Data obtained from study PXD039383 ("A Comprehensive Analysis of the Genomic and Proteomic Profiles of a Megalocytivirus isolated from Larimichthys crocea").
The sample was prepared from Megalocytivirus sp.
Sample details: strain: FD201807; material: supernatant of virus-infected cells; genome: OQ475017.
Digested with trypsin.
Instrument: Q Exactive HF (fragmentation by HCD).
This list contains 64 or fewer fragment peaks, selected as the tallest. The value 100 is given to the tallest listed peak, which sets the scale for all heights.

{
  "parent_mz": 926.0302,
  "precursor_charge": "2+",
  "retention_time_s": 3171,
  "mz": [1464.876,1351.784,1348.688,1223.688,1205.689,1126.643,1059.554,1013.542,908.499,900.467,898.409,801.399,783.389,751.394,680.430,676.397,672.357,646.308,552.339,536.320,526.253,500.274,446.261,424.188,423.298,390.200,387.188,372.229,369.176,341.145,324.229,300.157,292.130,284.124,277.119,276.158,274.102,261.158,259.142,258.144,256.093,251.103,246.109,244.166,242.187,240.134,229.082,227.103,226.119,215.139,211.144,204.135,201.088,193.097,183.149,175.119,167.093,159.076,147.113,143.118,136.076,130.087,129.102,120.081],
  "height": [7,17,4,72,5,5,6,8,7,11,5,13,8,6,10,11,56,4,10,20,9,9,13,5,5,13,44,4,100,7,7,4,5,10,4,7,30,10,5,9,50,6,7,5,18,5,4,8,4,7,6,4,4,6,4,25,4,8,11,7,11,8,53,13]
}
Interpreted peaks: 147.113 y1+ +K, 276.158 y2+ +E, 446.261 y4+ +GL, 672.357 y6+ +PE, 801.399 y7+ +E, 900.467 y8+ +V, 1126.643 y10+ +LL, 1223.688 y11+ +P, 1351.784 y12+ +K, 676.397 y12++, 1464.876 y13+ +I, 274.102 b2+ +(cam)-DT, 387.188 b3+ +I, 500.274 b4+ +I, 129.102 y1-H2O+, 130.087 y1-NH3+, 258.144 y2-H2O+, 783.389 y7-H2O+, 1205.689 y11-H2O+, 256.093 b2-H2O+, 369.176 b3-H2O+, 246.109 a2+, 183.149 int. PL-CO, 211.144 int. PL, 215.139 int. TI, 227.103 int. EP, 242.187 int. IK, 284.124 int. PEG, 300.157 int. EGL, 324.229 int. PLL, 423.298 int. PLLV, 526.253 int. PEGLE, 552.339 int. PLLVE
Best candidate: (cam)-DTIIKPLLVEPEGLEK (toss-up, 55%); or D(cam)TIIKPLLVEPEGLEK (long shot, 20%); or other (long shot, 25%)
Precursor neutral mass: 1850.046 Da